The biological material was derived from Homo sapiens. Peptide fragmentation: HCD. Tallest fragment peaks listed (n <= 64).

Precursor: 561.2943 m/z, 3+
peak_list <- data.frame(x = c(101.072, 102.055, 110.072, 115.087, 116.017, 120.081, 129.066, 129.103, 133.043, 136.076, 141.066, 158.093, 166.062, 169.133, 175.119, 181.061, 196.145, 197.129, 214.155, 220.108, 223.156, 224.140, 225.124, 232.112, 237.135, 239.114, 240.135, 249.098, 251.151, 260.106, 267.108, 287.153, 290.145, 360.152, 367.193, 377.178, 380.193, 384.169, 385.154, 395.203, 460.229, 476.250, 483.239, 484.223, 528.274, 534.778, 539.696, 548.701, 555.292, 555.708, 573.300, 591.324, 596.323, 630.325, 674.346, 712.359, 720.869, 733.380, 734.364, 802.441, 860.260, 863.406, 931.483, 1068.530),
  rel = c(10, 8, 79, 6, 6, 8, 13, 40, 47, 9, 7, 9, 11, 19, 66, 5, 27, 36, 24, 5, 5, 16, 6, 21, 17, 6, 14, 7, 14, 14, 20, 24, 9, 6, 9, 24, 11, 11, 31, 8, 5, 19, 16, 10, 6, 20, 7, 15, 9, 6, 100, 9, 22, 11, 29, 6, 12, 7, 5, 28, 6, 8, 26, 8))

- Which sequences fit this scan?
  {"QLC(+57.02)VLHEKTPVSDR": "99%"}

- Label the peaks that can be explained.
  175.12: y1, 290.15: y2, 377.18: y3, 476.25: y4, 573.30: y5, 287.15: y5^2+, 674.35: y6, 802.44: y7, 931.48: y8, 534.78: y9^2+, 591.32: y10^2+, 720.87: y12^2+, 555.29: b9^2+, 158.09: y1-NH3, 360.15: y3-NH3, 712.36: y12-NH3^2+, 224.14: b2-H2O, 225.12: b2-NH3, 384.17: b3-H2O, 385.15: b3-NH3, 483.24: b4-H2O, 484.22: b4-NH3, 596.32: b5-H2O, 733.38: b6-H2O, 734.36: b6-NH3, 367.19: b6-H2O^2+, 863.41: b7-NH3, 101.07: a1, 214.16: a2, 169.13: int PV-CO, 197.13: int PV, 223.16: int LH-CO, 232.11: int C(+57.02)V-CO, 239.11: int HE-CO, 249.10: int HE-H2O, 251.15: int LH, 260.11: int C(+57.02)V, 267.11: int HE, 380.19: int LHE, 395.20: int HEK, 102.06: immonium E, 110.07: immonium H, 133.04: immonium C(cam)